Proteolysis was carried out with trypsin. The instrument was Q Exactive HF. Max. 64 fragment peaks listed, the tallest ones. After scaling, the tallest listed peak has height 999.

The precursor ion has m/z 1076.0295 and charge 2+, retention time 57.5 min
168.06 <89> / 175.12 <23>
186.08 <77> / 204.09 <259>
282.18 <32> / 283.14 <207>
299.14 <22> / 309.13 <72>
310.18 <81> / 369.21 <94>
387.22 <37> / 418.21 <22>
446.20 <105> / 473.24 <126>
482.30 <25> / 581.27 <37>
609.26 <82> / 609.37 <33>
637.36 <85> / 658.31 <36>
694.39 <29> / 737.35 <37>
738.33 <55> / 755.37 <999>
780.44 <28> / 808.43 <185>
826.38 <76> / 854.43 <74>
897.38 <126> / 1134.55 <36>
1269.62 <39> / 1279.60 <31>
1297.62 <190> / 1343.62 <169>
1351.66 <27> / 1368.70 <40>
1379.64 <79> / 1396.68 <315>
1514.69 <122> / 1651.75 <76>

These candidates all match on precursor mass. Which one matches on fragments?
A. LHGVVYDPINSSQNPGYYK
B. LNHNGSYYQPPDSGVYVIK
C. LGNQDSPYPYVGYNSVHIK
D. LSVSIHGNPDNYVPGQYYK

LSVSIHGNPDNYVPGQYYK, candidate D. Count of matched b and y ions: 2 for A, 0 for B, 0 for C and 16 for D.

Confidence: high
Marked peaks:
m/z 310.18: y2
m/z 473.24: y3
m/z 658.31: y5
m/z 755.37: y6
m/z 854.43: y7
m/z 1343.62: y11
m/z 1514.69: y13
m/z 1651.75: y14
m/z 826.38: y14++
m/z 387.22: b4
m/z 637.36: b6
m/z 694.39: b7
m/z 808.43: b8
m/z 1134.55: b11
m/z 1297.62: b12
m/z 1396.68: b13
m/z 738.33: y6-NH3
m/z 282.18: b3-H2O
m/z 369.21: b4-H2O
m/z 482.30: b5-H2O
m/z 1279.60: b12-H2O
m/z 1379.64: b13-NH3
m/z 609.37: a6
m/z 780.44: a8
m/z 1269.62: a12
m/z 1368.70: a13
m/z 283.14: internal PGQ
m/z 309.13: internal HGN
m/z 446.20: internal PGQY